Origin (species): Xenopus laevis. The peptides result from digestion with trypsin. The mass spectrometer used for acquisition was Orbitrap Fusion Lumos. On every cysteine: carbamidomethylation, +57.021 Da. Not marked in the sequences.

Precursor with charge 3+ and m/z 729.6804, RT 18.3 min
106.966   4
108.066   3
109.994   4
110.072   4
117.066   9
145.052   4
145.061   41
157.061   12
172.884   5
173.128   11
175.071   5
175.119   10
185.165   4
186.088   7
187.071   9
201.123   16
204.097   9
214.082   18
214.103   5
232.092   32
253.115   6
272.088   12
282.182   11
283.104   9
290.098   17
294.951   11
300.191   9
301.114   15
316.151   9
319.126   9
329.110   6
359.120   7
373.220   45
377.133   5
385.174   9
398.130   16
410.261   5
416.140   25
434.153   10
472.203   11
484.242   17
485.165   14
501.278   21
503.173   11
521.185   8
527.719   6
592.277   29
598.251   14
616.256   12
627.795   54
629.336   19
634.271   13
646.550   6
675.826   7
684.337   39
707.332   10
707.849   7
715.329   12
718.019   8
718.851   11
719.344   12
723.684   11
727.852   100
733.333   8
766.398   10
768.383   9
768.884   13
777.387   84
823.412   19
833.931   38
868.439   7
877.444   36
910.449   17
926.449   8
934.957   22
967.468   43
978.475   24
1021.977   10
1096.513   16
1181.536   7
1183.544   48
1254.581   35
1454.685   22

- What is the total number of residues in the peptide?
  Residue count: 22.

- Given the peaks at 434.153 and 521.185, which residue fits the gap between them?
  With a residue mass of 87.032, serine (S) matches the gap of 87.032.

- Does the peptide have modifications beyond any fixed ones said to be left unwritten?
  No.

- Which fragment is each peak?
  175.119: y1+ +R, 373.220: y3+ +PT, 501.278: y4+ +Q, 629.336: y5+ +Q, 766.398: y6+ +H, 823.412: y7+ +G, 910.449: y8+ +S, 967.468: y9+ +G, 484.242: y9++, 1096.513: y10+ +E, 1183.544: y11+ +S, 592.277: y11++, 1254.581: y12+ +A, 627.795: y12++, 684.337: y13++ +L, 1454.685: y14+ +S, 727.852: y14++, 777.387: y15++ +V, 833.931: y16++ +L, 877.444: y17++ +S, 934.957: y18++ +D, 978.475: y19++ +S, 145.061: b2+ +SG, 232.092: b3+ +S, 319.126: b4+ +S, 434.153: b5+ +D, 521.185: b6+ +S, 634.271: b7+ +L, 733.333: b8+ +V, 675.826: y13-NH3++, 718.851: y14-H2O++, 719.344: y14-NH3++, 768.383: y15-H2O++, 868.439: y17-H2O++, 926.449: y18-NH3++, 214.082: b3-H2O+, 301.114: b4-H2O+, 416.140: b5-H2O+, 503.173: b6-H2O+, 616.256: b7-H2O+, 715.329: b8-H2O+, 117.066: a2+, 204.097: a3+, 723.684: precursor-H2O+++, 157.061: internal SS-H2O, 173.128: internal SL-CO, 175.071: internal SS, 187.071: internal EG, 201.123: internal SL, 272.088: internal SSD-H2O, 282.182: internal SLV-H2O, 290.098: internal SSD, 300.191: internal SLV, 316.151: internal DSL, 377.133: internal SSDS, 110.072: imm. H, 768.884: y15-H2O++ isotope

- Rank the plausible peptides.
  1. SGSSDSLVSLASEGSGHQQPTR - very strong, 99%

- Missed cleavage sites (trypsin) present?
  There are none.